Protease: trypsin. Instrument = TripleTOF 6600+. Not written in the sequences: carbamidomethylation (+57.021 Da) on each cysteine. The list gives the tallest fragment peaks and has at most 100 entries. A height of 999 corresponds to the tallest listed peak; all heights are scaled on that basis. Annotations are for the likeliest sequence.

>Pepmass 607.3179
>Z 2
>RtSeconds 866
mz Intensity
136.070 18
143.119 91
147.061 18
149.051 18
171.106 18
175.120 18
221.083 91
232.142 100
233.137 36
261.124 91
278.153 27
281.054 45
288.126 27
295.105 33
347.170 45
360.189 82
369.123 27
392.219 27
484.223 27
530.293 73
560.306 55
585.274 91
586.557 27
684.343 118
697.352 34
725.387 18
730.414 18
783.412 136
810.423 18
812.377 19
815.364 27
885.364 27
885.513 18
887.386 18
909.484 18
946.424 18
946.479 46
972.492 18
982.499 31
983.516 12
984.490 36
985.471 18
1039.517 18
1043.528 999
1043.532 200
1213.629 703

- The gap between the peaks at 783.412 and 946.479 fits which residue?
  The separation is 163.067, consistent with tyrosine (Y) at residue mass 163.063.

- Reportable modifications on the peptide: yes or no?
  No modifications to list.

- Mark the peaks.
  175.12 is y1+, 232.14 is y2+, 347.17 is y3+, 484.22 is y4+, 585.27 is y5+, 684.34 is y6+, 783.41 is y7+, 946.48 is y8+, 1043.53 is y9+, 530.29 is b5+, 730.41 is b7+, 982.50 is b9+, 1039.52 is b10+, 143.12 is a2+, 1213.63 is prec+, 261.12 is int(PY), 560.31 is int(PYVVT)

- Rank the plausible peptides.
  GIPYVVTHDGR
How sure: 99%
Next best: n/a